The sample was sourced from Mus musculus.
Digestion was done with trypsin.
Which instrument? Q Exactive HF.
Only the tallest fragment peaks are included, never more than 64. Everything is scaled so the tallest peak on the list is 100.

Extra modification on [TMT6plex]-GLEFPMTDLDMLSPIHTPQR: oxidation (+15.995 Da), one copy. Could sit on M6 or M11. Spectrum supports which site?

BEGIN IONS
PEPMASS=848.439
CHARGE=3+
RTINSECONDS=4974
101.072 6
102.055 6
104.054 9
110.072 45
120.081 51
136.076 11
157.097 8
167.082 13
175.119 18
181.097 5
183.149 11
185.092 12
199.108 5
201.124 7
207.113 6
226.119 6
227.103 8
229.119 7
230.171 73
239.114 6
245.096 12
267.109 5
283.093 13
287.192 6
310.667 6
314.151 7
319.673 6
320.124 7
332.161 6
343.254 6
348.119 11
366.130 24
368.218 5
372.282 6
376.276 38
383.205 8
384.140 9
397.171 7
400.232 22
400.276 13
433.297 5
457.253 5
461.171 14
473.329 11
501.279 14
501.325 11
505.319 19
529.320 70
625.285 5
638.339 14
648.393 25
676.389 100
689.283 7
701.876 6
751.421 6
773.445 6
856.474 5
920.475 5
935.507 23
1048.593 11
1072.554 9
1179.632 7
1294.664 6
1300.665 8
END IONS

It sits on M6: [TMT6plex]-GLEFPM[Oxidation]TDLDMLSPIHTPQR. Checked against b6 at 920.475, y10 at 1179.632 and y11 at 1294.664: M6 fits, no fit for M11.

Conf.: confident
Identified fragments: {"y1": 175.119, "y3": 400.232, "y4": 501.279, "y5": 638.339, "y5^2": 319.673, "y6": 751.421, "y8": 935.507, "y9": 1048.593, "y10": 1179.632, "y11": 1294.664, "b1": 287.192, "b2": 400.276, "b3": 529.320, "b4": 676.389, "b5": 773.445, "b6": 920.475, "y3-17": 383.205, "y5-18^2": 310.667, "b6-64": 856.474, "b8-64": 1072.554, "b10-64": 1300.665, "a2": 372.282, "a3": 501.325, "a4": 648.393, "internal SP-28": 157.097, "internal SP-18": 167.082, "internal TP-18": 181.097, "internal SP": 185.092, "internal TP": 199.108, "internal LS": 201.124, "internal PQ": 226.119, "internal DL": 229.119, "internal HT": 239.114, "internal PM[Oxidation]": 245.096, "internal PM[Oxidation]TD": 461.171, "internal PM[Oxidation]TDLD": 689.283, "imm Q": 101.072, "imm E": 102.055, "imm M": 104.054, "imm H": 110.072, "imm F": 120.081, "cleaved tag": 230.171}